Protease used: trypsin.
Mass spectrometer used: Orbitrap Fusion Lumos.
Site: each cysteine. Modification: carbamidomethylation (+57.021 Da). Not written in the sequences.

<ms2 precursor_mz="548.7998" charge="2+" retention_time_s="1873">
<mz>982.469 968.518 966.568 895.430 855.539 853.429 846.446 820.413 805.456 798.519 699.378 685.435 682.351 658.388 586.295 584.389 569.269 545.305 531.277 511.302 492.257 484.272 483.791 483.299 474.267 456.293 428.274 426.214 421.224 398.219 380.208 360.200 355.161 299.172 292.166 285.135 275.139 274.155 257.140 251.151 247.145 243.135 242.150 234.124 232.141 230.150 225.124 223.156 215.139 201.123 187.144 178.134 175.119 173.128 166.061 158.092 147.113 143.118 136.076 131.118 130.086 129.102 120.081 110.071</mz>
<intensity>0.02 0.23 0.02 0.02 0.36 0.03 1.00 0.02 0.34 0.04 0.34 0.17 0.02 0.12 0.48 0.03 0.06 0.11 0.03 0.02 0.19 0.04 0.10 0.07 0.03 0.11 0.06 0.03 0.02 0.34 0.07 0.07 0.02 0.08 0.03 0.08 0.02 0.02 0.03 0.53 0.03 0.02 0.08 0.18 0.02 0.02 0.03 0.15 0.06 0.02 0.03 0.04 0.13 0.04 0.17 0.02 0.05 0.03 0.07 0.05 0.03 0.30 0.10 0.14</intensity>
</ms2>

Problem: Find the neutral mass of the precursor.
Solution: Multiplying (m/z − 1.00728) by 2 gives a neutral mass of 1095.585 Da.

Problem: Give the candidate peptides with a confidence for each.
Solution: LHFLPEQGR
Confidence in the match: 99%

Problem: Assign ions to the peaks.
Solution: 175.119: y1 | 232.141: y2 | 360.200: y3 | 586.295: y5 | 699.378: y6 | 846.446: y7 | 492.257: y8^2+ | 251.151: b2 | 398.219: b3 | 511.302: b4 | 158.092: y1-17 | 569.269: y5-17 | 285.135: y5-17^2+ | 682.351: y6-17 | 380.208: b3-18 | 223.156: a2 | 355.161: internal PEQ | 110.071: imm. H | 120.081: imm. F

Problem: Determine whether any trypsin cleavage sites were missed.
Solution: No.